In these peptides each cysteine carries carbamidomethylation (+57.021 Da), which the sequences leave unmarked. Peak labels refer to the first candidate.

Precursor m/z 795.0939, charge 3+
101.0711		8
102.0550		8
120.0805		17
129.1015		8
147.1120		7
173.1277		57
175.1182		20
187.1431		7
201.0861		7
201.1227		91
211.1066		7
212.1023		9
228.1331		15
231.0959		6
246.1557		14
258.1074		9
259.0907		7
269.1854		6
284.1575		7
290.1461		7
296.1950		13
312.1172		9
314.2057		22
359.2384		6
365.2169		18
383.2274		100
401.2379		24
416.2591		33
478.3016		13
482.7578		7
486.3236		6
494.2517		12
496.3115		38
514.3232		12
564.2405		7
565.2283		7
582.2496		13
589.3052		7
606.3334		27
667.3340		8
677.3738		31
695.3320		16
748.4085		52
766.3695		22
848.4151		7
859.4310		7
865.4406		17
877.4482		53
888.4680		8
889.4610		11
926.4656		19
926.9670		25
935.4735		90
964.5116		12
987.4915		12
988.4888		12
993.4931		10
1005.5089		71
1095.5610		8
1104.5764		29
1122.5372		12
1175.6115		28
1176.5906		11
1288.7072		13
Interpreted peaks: y1 +R 175.1182, y2 +A 246.1557, y3 +L 359.2384, y4 +G 416.2591, y5 +W(kyn) 606.3334, y6 +A 677.3738, y7 +A 748.4085, y8 +E 877.4482, y9 +Q 1005.5089, y10 +V 1104.5764, y11 +A 1175.6115, y12 +L 1288.7072, y18^2 935.4735, b2 +TV 201.1227, b3 +I 314.2057, b4 +S 401.2379, b5 +I 514.3232, b11 1095.5610, y5-17 589.3052, y8-18 859.4310, y9-18 987.4915, y9-17 988.4888, y9-18^2 494.2517, y18-18^2 926.4656, y18-17^2 926.9670, b3-18 296.1950, b4-18 383.2274, b5-18 496.3115, a2 173.1277, a5 486.3236, int(EA) 201.0861, int(PN) 212.1023, int(VQ) 228.1331, int(QE) 258.1074, int(PNGPSE) 582.2496, imm Q 101.0711, imm E 102.0550
Potential peptides:
  TVISIPNGPSELAVQEAAW(kyn)GLAR - probable
PTMs: oxidation to kynurenine on W19
Chemical formula: C105H171N29O34
Theoretical neutral mass: 2382.2543 Da
Protein: Fructose-bisphosphate aldolase (AXG93_4542s1060, A0A176W271)
Neutral mass: 2382.260 Da
Stretches of unproven order: T1-V2, P6-E11

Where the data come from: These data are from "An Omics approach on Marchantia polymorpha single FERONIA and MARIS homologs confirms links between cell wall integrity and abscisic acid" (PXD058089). Sample source (organism): Marchantia polymorpha. The study compares Marchantia polymorpha knock-down mutants of the FERONIA homolog (Mpfer-1) and the MARIS homolog (Mpmri-1) with wild-type Tak-1 and Tak-2 by transcriptomics and proteomics. It asks how these cell wall integrity components regulate defense and abscisic acid responses. Sample details: run type: fraction series; material: thallus with rhizoids; pooled conditions: Tak-1, Tak-2, Mpfer-1, Mpmri-1; extract: strong cation exchange fractionation; fraction: SCX fraction 5. Proteolysis was carried out with trypsin. Measured on Q Exactive Plus (HCD).